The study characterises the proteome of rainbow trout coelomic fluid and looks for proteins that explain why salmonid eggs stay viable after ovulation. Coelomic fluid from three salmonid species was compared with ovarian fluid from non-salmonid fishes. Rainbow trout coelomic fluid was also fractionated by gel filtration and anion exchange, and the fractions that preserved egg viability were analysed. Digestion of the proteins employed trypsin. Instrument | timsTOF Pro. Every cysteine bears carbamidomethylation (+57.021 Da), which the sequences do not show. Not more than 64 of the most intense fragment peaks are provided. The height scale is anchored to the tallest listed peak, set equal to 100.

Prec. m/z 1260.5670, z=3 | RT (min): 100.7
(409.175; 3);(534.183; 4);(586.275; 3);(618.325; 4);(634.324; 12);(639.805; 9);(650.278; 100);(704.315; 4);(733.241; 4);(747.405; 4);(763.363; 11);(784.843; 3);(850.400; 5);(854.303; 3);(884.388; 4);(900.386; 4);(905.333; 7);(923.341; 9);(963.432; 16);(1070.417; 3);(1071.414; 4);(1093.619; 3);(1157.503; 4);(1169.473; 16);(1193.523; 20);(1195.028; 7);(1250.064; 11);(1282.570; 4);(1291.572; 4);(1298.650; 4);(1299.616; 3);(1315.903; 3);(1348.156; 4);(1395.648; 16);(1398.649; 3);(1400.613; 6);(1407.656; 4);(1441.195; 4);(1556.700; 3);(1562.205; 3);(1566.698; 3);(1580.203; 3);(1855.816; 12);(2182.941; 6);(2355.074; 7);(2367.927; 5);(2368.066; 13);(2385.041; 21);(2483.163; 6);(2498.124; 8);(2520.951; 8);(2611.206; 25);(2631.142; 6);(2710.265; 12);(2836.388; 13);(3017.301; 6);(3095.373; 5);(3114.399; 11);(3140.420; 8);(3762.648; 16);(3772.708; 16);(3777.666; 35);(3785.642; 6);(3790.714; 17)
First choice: GSDSDASMTAFVLIAMQEASSLCEQSVNSLPGSM(ox)DK - probable
PTMs: oxidation on M34 | Elemental formula: C154H251N41O61S4 | Calculated mass: 3778.6682 Da | Bonds covered: 15 of 35 | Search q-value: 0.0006
What each peak is:
(409.175; 3) (y3+);(534.183; 4) (unknown);(586.275; 3) (unknown);(618.325; 4) (unknown);(634.324; 12) (unknown);(639.805; 9) (y12++);(650.278; 100) (y6+);(704.315; 4) (y13++);(733.241; 4) (b8-H2O+);(747.405; 4) (unknown);(763.363; 11) (y7+);(784.843; 3) (unknown);(850.400; 5) (y8+);(854.303; 3) (unknown);(884.388; 4) (y16++);(900.386; 4) (unknown);(905.333; 7) (b10-H2O+);(923.341; 9) (b10+);(963.432; 16) (y18++);(1070.417; 3) (b11+);(1071.414; 4) (b11+ iso1);(1093.619; 3) (unknown);(1157.503; 4) (y21++);(1169.473; 16) (b12+);(1193.523; 20) (unknown);(1195.028; 7) (unknown);(1250.064; 11) (unknown);(1282.570; 4) (b13+);(1291.572; 4) (unknown);(1298.650; 4) (unknown);(1299.616; 3) (unknown);(1315.903; 3) (unknown);(1348.156; 4) (unknown);(1395.648; 16) (b14+);(1398.649; 3) (unknown);(1400.613; 6) (unknown);(1407.656; 4) (y13+);(1441.195; 4) (unknown);(1556.700; 3) (unknown);(1562.205; 3) (unknown);(1566.698; 3) (unknown);(1580.203; 3) (unknown);(1855.816; 12) (unknown);(2182.941; 6) (y20+);(2355.074; 7) (b23-H2O+);(2367.927; 5) (unknown);(2368.066; 13) (unknown);(2385.041; 21) (y22+);(2483.163; 6) (unknown);(2498.124; 8) (y23+);(2520.951; 8) (unknown);(2611.206; 25) (y24+);(2631.142; 6) (unknown);(2710.265; 12) (y25+);(2836.388; 13) (unknown);(3017.301; 6) (b29+);(3095.373; 5) (unknown);(3114.399; 11) (unknown);(3140.420; 8) (unknown);(3762.648; 16) (unknown);(3772.708; 16) (unknown);(3777.666; 35) (unknown);(3785.642; 6) (unknown);(3790.714; 17) (unknown)